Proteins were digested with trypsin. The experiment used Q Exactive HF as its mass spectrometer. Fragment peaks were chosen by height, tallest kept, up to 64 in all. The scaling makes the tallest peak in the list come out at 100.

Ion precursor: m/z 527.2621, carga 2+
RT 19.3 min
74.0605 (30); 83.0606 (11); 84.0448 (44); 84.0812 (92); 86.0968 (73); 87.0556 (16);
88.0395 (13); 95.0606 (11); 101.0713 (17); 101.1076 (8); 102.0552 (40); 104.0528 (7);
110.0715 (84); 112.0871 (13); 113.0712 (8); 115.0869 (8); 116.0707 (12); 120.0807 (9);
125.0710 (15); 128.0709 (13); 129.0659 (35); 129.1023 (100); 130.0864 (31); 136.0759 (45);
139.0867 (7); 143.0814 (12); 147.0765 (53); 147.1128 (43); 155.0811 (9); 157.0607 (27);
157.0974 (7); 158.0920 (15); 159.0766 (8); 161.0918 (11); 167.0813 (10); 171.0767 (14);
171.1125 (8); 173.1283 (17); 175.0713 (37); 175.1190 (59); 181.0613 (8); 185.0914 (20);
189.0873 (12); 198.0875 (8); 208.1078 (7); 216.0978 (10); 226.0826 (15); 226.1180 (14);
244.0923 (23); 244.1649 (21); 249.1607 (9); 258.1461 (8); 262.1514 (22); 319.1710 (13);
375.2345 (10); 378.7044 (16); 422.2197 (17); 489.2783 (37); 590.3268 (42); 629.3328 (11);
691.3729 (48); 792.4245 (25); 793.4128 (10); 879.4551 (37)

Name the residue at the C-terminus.
R, arginine.

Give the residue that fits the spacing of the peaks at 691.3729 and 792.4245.
They sit 101.0516 apart, and that matches threonine (T) (residue mass 101.0477).

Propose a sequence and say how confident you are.
SSSTTTNISR
Est. probability: 0.99

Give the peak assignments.
175.12 is y1, 262.15 is y2, 375.23 is y3, 489.28 is y4, 590.33 is y5, 691.37 is y6, 792.42 is y7, 879.46 is y8, 175.07 is b2, 158.09 is y1-NH3, 157.06 is b2-H2O, 244.09 is b3-H2O, 147.08 is a2, 74.06 is immonium T, 86.10 is immonium L/I, 87.06 is immonium N, 112.09 is immonium R-NH3

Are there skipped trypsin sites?
No missed sites.

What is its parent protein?
Nitrogen permease regulator 3 (NPR3, P38742), residues 456 to 465.

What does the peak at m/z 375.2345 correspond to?
m/z 375.2345 corresponds to y3, i.e. the last 3 residues (ISR), charge 1+.